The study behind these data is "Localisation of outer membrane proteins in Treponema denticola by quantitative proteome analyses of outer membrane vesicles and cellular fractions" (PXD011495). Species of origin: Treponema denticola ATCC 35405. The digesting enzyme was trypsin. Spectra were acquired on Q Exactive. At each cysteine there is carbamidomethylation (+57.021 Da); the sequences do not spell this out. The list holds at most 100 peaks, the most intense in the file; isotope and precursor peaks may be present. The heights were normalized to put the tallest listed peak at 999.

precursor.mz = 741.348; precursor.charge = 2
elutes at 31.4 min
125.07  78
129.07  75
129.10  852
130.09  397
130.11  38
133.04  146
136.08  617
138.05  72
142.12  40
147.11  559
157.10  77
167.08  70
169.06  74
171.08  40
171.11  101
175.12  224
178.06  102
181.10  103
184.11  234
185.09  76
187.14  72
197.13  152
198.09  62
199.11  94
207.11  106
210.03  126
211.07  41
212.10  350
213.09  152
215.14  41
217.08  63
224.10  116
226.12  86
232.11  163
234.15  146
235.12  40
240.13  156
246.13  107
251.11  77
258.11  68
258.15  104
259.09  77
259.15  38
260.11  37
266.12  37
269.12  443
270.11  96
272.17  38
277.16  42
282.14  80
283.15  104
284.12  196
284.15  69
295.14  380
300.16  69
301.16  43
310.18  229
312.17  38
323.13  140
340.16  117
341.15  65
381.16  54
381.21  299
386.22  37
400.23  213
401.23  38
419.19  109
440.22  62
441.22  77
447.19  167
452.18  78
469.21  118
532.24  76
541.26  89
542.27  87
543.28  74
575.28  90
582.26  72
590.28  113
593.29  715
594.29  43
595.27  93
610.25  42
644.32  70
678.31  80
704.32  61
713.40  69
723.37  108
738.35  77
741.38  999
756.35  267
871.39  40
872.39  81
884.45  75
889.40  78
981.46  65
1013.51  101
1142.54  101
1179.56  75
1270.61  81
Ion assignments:
147.11: y1
310.18: y2
381.21: y3
593.29: y5
756.35: y6
884.45: y7
1142.54: y9
1270.61: y11
212.10: b2
269.12: b3
340.16: b4
469.21: b5
889.40: b8
129.10: y1-H2O
130.09: y1-NH3
575.28: y5-H2O
738.35: y6-H2O
251.11: b3-H2O
323.13: b4-NH3
452.18: b5-NH3
871.39: b8-H2O
872.39: b8-NH3
184.11: a2
312.17: a4
129.07: GA internal
185.09: PD-CO internal
213.09: PD internal
240.13: EK-H2O internal
258.11: GAE internal
258.15: EK internal
259.09: EE internal
284.12: PDA internal
447.19: YPDA internal
136.08: Imm-Y
130.11: y1-H2O iso1
259.15: EK internal iso1
594.29: y5 iso1
Interpretation: (+26.02)-ANGAEEKYPDAYK
Certainty: 0.85
Lower-ranked matches: nothing close
Modifications: an acetaldehyde adduct on the N-terminus
Theoretical neutral mass: 1480.6834 Da
Organism: Treponema denticola
Neutral mass: 1480.681 Da
Order not fixed by the main ion series: A1-N2, P9-D10